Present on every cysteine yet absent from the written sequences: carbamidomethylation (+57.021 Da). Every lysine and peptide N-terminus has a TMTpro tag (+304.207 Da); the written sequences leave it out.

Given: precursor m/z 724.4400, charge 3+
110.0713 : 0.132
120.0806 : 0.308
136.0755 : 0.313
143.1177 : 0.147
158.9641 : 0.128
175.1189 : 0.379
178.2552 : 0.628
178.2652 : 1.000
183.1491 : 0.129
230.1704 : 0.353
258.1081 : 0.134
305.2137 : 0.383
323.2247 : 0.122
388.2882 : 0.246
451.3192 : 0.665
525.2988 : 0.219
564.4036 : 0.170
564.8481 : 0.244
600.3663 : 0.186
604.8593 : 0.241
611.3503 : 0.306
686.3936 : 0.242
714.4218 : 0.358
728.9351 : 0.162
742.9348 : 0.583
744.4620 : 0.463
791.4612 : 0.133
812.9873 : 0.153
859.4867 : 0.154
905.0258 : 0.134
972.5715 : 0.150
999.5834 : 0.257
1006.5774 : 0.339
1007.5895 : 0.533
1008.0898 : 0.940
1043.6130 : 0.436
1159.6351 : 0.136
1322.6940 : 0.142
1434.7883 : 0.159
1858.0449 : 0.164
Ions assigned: y1 at 175.1189 | y6 at 744.4620 | y7 at 859.4867 | y8 at 972.5715 | y9 at 1043.6130 | y12 at 1434.7883 | b4++ at 564.8481 | b5++ at 600.3663 | b7++ at 714.4218 | imm(Y) at 136.0755 | cleaved tag at 305.2137
Call: KIYDALDITLIER
Confidence: 99%
Other possibilities: none close
Mods: only the fixed ones; Calculated mass: 2170.2859 Da; Precursor mass error: +5.7 ppm; Explained intensity: 27%; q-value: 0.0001; From protein: Arginine--tRNA ligase, cytoplasmic (Rars1, Q9D0I9); Organism: Mus musculus; Precursor neutral mass: 2170.298 Da; Order taken from the database: I2-D4, I8-E12

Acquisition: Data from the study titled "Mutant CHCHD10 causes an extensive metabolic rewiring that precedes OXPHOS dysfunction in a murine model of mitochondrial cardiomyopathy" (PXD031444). Sample: Mus musculus. Conditions of this sample: material: heart. The protease here was trypsin. Acquisition: HCD on Orbitrap Fusion Lumos.